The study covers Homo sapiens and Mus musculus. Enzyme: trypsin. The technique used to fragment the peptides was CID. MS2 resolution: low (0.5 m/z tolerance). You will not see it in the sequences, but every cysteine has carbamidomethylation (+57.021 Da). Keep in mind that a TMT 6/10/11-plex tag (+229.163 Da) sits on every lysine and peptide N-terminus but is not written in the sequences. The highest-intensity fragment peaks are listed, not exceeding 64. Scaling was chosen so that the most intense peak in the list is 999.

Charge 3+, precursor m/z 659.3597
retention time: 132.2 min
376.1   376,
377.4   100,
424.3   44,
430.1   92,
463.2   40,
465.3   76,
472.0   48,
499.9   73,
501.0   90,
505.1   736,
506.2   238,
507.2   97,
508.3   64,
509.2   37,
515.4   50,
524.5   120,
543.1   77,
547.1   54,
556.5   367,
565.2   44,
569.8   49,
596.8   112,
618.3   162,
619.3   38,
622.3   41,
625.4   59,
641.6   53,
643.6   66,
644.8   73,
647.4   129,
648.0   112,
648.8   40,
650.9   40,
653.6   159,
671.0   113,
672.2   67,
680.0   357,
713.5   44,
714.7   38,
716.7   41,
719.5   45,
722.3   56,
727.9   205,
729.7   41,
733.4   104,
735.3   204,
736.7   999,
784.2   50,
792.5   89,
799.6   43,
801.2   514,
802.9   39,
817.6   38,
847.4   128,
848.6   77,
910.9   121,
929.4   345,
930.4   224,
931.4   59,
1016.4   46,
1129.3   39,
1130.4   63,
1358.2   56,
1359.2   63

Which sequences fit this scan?
LEDGDGISLNDIEK
Conf.: 0.99

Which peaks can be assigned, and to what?
376.1 [y1 +K] | 505.1 [y2 +E] | 618.3 [y3 +I] | 733.4 [y4 +D] | 847.4 [y5 +N] | 424.3 [y5^2] | 524.5 [y7^2 +SL] | 929.4 [b7] | 465.3 [b7^2] | 1016.4 [b8 +S] | 565.2 [b9^2 +L] | 622.3 [b10^2 +N] | 680.0 [b11^2 +D] | 736.7 [b12^2 +I] | 801.2 [b13^2 +E] | 556.5 [b9-H2O^2] | 653.6 [p-H2O^3] | 506.2 [y2 isotope] | 619.3 [y3 isotope] | 848.6 [y5 isotope] | 930.4 [b7 isotope]

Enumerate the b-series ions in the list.
b7, b8, b9, b10, b11, b12 and b13.

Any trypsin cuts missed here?
Count: 0.

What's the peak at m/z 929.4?
The peak at m/z 929.4 belongs to b7, i.e. the first 7 residues (LEDGDGI), charge 1+.